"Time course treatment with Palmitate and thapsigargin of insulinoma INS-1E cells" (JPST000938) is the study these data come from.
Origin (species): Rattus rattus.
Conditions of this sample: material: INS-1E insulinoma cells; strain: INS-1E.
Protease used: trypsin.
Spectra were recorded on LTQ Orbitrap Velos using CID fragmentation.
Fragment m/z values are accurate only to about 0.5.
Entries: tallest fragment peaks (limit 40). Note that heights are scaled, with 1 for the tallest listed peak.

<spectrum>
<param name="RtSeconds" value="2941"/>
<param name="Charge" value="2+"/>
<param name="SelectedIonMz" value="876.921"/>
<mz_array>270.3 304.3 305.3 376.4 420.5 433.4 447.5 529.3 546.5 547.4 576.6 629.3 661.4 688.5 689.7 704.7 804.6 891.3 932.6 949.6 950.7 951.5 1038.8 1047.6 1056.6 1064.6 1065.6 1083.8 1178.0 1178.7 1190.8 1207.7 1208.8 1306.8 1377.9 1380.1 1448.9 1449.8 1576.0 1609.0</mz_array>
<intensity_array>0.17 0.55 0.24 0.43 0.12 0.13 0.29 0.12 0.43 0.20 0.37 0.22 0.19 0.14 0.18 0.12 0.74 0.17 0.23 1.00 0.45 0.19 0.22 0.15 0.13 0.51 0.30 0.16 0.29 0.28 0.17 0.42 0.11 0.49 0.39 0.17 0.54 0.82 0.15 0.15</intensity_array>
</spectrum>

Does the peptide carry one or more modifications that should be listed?
Yes. To report: an iTRAQ 8-plex tag on the N-terminus and carbamidomethylation on C6.

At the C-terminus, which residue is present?
Arginine, R.

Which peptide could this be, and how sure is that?
1. (itraq8)-AAEIDC(cam)QDIEER: 99%

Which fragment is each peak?
y2 = 304.3, b1 = 376.4, y3 = 433.4, b2 = 447.5, y4-NH3 = 529.3, y4 = 546.5, y4 isotope = 547.4, b3 = 576.6, y5 = 661.4, b4 = 689.7, b5 = 804.6, y7-NH3 = 932.6, y7 = 949.6, y7 isotope = 950.7, y8-NH3 = 1047.6, y8 = 1064.6, y8 isotope = 1065.6, y9 = 1178.0, b8-NH3 = 1190.8, b8 = 1207.7, b8 isotope = 1208.8, y10 = 1306.8, y11 = 1377.9, b10 = 1449.8

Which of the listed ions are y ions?
y2, y3, y4, y5, y7, y8, y9, y10 and y11.